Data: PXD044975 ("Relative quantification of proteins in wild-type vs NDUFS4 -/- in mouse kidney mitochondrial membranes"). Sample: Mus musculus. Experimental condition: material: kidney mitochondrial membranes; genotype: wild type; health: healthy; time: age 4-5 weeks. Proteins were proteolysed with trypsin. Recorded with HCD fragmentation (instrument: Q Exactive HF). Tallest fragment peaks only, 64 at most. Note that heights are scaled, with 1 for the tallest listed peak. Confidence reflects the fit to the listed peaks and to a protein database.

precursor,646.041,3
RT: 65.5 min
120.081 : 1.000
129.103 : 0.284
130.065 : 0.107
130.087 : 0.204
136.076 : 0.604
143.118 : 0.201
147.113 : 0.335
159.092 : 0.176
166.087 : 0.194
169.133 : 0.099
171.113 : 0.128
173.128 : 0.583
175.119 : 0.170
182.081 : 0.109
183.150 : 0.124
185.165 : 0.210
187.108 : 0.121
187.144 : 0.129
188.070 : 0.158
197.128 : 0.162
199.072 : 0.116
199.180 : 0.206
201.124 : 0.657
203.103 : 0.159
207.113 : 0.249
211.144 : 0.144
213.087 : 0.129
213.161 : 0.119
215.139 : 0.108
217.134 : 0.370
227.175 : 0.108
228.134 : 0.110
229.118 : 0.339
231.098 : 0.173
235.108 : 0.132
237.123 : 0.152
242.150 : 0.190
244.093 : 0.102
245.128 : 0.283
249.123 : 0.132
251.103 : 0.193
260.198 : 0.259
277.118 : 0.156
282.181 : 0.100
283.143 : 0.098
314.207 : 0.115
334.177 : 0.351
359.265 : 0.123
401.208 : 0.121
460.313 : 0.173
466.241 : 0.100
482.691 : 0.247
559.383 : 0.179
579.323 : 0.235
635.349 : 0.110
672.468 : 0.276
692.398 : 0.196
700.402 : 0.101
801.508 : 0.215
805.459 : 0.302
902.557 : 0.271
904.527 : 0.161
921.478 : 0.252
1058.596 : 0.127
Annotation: 129.103 y1-H2O; 130.087 y1-NH3; 147.113 y1; 173.128 a2; 201.124 b2; 260.198 y2; 314.207 int(LVT); 359.265 y3; 460.313 y4; 466.241 b4; 559.383 y5; 579.323 b5; 672.468 y6; 801.508 y7; 902.557 y8; 921.478 b9
Candidate peptides:
#1 SIQHLLGDGLTELVTVIK - near certain
PTMs: none
Elemental formula: C87H150N22O27
Theoretical neutral mass: 1935.1041 Da
Matched intensity: 31%
Backbone bonds with an ion: 12 of 17
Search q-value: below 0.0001
Protein: Peroxisomal biogenesis factor 3 (Pex3, Q9QXY9)
Location: 167-184
Species: Mus musculus
Order not fixed by the main ion series: S1-I2, Q3-H4, L6-G9